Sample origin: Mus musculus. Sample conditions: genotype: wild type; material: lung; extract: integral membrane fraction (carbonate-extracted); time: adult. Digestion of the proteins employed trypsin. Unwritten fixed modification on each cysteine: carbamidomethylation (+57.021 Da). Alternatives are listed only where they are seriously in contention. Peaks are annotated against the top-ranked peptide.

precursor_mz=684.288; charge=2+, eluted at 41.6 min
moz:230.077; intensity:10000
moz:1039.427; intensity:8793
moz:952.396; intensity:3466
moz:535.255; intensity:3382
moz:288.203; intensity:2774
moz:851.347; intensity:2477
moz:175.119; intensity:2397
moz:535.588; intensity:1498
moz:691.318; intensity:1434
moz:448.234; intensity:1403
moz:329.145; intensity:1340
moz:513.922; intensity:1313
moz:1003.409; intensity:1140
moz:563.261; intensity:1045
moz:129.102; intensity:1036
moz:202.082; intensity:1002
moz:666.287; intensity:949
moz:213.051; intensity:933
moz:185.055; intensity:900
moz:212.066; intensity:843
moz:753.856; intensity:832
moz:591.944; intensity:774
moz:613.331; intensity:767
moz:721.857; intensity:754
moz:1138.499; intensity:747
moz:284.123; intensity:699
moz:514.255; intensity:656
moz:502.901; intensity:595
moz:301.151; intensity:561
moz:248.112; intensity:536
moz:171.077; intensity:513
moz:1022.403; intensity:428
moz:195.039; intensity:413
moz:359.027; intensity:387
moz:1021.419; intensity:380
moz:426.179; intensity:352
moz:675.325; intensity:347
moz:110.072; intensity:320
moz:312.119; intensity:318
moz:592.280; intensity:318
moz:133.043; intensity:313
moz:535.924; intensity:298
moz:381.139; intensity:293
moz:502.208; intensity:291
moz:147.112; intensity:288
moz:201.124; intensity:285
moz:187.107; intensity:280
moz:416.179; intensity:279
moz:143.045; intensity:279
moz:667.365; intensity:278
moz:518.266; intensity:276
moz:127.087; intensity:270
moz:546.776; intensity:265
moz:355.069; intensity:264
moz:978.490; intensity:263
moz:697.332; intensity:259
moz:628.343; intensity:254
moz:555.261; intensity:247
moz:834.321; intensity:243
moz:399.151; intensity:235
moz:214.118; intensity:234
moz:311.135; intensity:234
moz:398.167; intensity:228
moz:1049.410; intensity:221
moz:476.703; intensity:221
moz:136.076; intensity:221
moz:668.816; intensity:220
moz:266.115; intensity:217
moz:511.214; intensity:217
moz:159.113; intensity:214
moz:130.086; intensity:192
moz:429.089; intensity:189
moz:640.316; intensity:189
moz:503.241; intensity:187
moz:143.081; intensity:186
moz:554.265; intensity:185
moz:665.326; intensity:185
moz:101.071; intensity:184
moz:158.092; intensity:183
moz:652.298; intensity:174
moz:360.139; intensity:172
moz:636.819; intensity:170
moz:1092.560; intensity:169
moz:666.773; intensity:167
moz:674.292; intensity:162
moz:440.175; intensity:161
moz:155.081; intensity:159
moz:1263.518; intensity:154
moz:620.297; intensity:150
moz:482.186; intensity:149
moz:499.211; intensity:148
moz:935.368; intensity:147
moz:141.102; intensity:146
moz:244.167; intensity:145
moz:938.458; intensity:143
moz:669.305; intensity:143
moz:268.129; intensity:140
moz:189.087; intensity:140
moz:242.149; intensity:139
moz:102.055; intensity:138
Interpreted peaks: 175.119: y1, 288.203: y2, 448.234: y3, 563.261: y4, 691.318: y5, 851.347: y6, 426.179: y6 2+, 952.396: y7, 476.703: y7 2+, 1039.427: y8, 1138.499: y9, 230.077: b2, 329.145: b3, 416.179: b4, 158.092: y1-NH3, 674.292: y5-NH3, 834.321: y6-NH3, 935.368: y7-NH3, 1021.419: y8-H2O, 1022.403: y8-NH3, 511.214: y8-H2O 2+, 212.066: b2-H2O, 213.051: b2-NH3, 311.135: b3-H2O, 312.119: b3-NH3, 398.167: b4-H2O, 399.151: b4-NH3, 499.211: b5-H2O, 202.082: a2, 301.151: a3, 159.113: internal VS-CO, 171.077: internal ST-H2O, 187.107: internal VS, 189.087: internal ST, 214.118: internal NV, 101.071: Q immonium, 133.043: C(cam) immonium
Assignment: DNVSTCQDCIR
Match probability: 0.99
Not ruled out: none
Theoretical neutral mass: 1366.5605 Da
Cleavages seen: 9 of 10
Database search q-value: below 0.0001
Taxon: Mus musculus
Precursor neutral mass: 1366.561 Da
Residues the ladder does not order: D1-N2